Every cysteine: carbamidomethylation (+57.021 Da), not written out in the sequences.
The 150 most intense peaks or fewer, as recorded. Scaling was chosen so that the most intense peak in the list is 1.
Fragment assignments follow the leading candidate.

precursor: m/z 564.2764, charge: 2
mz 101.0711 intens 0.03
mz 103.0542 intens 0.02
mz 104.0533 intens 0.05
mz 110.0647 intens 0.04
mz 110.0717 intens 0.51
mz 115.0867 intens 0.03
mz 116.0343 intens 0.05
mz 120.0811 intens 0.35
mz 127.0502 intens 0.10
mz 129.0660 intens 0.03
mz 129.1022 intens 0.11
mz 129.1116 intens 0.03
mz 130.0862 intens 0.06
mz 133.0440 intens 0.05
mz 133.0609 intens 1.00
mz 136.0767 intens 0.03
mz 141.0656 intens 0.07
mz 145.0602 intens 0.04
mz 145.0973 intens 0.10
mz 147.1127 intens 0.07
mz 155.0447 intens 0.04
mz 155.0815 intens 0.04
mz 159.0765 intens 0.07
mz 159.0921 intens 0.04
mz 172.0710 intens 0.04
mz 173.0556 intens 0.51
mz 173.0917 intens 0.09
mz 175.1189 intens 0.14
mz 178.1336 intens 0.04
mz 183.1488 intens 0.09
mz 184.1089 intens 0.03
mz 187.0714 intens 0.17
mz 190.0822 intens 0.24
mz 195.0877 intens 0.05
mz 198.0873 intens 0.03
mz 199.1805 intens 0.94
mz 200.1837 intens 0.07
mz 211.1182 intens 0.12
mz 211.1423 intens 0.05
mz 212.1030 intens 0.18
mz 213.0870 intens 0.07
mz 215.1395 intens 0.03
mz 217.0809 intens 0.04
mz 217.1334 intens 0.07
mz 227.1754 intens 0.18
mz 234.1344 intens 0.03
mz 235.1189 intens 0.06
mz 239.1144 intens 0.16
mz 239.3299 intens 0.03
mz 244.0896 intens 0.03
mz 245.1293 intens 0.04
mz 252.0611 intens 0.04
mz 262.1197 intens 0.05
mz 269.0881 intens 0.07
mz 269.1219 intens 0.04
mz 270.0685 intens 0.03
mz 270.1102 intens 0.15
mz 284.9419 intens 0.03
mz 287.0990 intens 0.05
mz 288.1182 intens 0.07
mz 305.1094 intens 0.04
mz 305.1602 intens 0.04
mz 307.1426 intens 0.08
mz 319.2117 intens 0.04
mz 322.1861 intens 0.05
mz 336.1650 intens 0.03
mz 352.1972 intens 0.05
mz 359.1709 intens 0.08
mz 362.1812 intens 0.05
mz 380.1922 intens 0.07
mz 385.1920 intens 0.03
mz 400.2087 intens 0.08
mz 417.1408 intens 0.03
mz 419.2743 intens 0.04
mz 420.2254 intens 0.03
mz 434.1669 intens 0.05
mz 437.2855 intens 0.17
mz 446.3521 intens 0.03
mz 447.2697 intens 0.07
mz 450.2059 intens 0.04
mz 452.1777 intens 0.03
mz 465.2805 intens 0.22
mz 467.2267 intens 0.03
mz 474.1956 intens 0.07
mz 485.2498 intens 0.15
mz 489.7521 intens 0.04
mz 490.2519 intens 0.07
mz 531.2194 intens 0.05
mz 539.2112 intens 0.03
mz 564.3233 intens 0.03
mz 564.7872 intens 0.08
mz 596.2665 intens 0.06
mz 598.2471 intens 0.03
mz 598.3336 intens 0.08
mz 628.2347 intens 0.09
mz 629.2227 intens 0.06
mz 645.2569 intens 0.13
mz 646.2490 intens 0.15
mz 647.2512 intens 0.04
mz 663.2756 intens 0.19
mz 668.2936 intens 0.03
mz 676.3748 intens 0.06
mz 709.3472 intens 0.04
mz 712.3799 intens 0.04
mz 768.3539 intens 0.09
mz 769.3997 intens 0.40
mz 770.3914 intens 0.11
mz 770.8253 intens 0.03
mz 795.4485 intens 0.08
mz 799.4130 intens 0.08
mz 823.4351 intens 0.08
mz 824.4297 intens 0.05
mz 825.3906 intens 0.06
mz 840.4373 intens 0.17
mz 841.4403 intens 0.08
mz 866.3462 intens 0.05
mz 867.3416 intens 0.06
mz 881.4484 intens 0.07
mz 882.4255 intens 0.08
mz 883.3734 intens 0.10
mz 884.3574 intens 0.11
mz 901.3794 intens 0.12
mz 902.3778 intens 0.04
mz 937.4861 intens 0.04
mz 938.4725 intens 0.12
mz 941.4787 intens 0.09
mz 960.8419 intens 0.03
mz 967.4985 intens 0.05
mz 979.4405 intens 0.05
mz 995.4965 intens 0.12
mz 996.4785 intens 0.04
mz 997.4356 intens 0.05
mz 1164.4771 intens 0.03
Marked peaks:
ion	m/z
y1	175.1189
y2	322.1861
y3	485.2498
y4	598.3336
y5	712.3799
y6	769.3997
y7	840.4373
y8	941.4787
b2	187.0714
b3	288.1182
y2-NH3	305.1602
b3-H2O	270.1102
a2	159.0765
immonium F	120.0811
immonium R	129.1116
immonium Y	136.0767
y7 13C	841.4403
First choice: ADTAGNLYFR
Match confidence: 99%
Elemental formula: C50H74N14O16
Monoisotopic mass: 1126.5407 Da
Precursor error: -2.2 ppm
Explained intensity: 17%
Cleavages seen: 8 of 9
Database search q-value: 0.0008
Residues whose order the peaks leave open: A1-D2

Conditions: Enzyme: trypsin. Precursors were fragmented using HCD; instrument: Q Exactive HF.